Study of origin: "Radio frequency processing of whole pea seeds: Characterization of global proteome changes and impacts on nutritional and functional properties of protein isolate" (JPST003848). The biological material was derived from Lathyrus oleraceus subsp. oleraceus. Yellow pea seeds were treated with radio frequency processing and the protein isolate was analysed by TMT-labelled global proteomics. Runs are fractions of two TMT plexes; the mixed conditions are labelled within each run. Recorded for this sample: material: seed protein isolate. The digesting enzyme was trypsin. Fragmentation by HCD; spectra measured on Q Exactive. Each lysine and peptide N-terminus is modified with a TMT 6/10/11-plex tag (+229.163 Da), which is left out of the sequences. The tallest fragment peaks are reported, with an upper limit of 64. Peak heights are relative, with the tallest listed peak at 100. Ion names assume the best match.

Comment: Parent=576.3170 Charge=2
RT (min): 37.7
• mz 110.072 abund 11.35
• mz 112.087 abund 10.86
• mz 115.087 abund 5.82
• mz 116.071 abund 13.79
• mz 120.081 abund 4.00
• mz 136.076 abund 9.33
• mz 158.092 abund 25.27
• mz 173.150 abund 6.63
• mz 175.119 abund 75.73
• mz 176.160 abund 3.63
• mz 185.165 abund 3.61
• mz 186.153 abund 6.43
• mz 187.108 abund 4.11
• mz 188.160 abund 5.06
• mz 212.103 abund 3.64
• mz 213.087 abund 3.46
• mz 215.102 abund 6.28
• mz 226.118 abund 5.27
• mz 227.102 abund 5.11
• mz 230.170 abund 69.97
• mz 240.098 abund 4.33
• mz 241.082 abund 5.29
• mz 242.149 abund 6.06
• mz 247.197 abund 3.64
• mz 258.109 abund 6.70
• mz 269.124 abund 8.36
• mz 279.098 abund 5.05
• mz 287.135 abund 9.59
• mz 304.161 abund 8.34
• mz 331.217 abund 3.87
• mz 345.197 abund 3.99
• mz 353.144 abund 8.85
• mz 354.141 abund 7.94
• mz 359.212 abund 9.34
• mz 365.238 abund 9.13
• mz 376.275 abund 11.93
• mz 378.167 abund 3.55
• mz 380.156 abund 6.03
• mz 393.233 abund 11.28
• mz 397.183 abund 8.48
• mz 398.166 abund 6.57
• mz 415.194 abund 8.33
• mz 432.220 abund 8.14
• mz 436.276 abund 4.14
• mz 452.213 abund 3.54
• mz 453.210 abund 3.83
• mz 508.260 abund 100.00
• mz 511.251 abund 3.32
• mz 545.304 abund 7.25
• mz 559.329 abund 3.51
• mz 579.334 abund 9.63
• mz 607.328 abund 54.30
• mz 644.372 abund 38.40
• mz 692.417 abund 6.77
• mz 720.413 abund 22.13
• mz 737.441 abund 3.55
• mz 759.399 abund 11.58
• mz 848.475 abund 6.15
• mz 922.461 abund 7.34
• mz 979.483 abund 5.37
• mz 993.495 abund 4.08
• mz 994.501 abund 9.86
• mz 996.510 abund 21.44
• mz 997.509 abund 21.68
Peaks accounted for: y1 = 175.119, y2 = 304.161, y3 = 432.220, y4 = 545.304, y5 = 644.372, y6 = 759.399, b1 = 393.233, b2 = 508.260, b3 = 607.328, b4 = 720.413, b5 = 848.475, y1-NH3 = 158.092, y2-NH3 = 287.135, y3-NH3 = 415.194, a1 = 365.238, a3 = 579.334, a4 = 692.417, internal DV-CO = 187.108, internal DV = 215.102, internal QE-H2O = 240.098, internal IQ = 242.149, internal QE = 258.109, Imm-R-NH3 = 112.087, Imm-Y = 136.076, intact tag = 230.170
Sequences that fit: {"YDVIQER": "99%"}
PTMs: only the fixed ones
Share of listed intensity explained: 67%
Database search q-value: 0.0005
Protein match: asparagine--tRNA ligase (KIW84_070547, A0A9D4VGH7)
Protein positions: 503-509